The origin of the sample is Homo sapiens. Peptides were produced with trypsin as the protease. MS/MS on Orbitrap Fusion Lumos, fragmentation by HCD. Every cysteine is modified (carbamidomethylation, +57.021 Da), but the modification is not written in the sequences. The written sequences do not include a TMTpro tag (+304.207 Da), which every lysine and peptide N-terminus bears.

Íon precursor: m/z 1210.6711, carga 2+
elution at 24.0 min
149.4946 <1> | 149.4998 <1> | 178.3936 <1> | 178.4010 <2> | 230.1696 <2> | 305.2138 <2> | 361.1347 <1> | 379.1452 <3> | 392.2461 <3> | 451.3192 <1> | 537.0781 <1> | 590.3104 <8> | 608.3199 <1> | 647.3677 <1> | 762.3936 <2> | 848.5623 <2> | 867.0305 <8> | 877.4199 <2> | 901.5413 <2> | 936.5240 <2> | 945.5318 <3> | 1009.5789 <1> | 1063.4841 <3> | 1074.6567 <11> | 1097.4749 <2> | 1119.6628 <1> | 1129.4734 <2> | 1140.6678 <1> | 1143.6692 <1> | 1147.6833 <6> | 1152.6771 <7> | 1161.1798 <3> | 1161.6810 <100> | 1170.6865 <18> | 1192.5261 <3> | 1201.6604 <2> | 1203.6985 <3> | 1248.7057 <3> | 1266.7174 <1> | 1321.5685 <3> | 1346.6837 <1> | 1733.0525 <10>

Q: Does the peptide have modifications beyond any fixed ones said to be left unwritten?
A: Yes, it carries phosphorylation on S3.

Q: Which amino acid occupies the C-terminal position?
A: Lysine, symbol K.

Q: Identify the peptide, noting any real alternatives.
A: {"SES(ph)PKEPEQLRK": "99%"}

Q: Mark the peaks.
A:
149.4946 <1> [unknown] | 149.4998 <1> [unknown] | 178.3936 <1> [unknown] | 178.4010 <2> [unknown] | 230.1696 <2> [unknown] | 305.2138 <2> [tag ion] | 361.1347 <1> [unknown] | 379.1452 <3> [unknown] | 392.2461 <3> [b1] | 451.3192 <1> [y1] | 537.0781 <1> [unknown] | 590.3104 <8> [b3-H3PO4] | 608.3199 <1> [unknown] | 647.3677 <1> [unknown] | 762.3936 <2> [unknown] | 848.5623 <2> [y4] | 867.0305 <8> [y9 2+] | 877.4199 <2> [unknown] | 901.5413 <2> [y10-H3PO4 2+] | 936.5240 <2> [b11-H3PO4 2+] | 945.5318 <3> [unknown] | 1009.5789 <1> [unknown] | 1063.4841 <3> [unknown] | 1074.6567 <11> [y6] | 1097.4749 <2> [unknown] | 1119.6628 <1> [b5-H3PO4] | 1129.4734 <2> [unknown] | 1140.6678 <1> [unknown] | 1143.6692 <1> [unknown] | 1147.6833 <6> [unknown] | 1152.6771 <7> [unknown] | 1161.1798 <3> [unknown] | 1161.6810 <100> [precursor-H3PO4 2+] | 1170.6865 <18> [unknown] | 1192.5261 <3> [unknown] | 1201.6604 <2> [precursor-H2O 2+] | 1203.6985 <3> [y7] | 1248.7057 <3> [b6-H3PO4] | 1266.7174 <1> [unknown] | 1321.5685 <3> [unknown] | 1346.6837 <1> [b6] | 1733.0525 <10> [y9]

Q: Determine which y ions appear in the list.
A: y1, y4, y6, y7 and y9.

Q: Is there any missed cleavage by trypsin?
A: 2, on the C-terminal side of K5 and R11.

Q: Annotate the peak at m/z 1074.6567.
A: It is y6 at m/z 1074.6567: the last 6 residues (PEQLRK), charge 1+.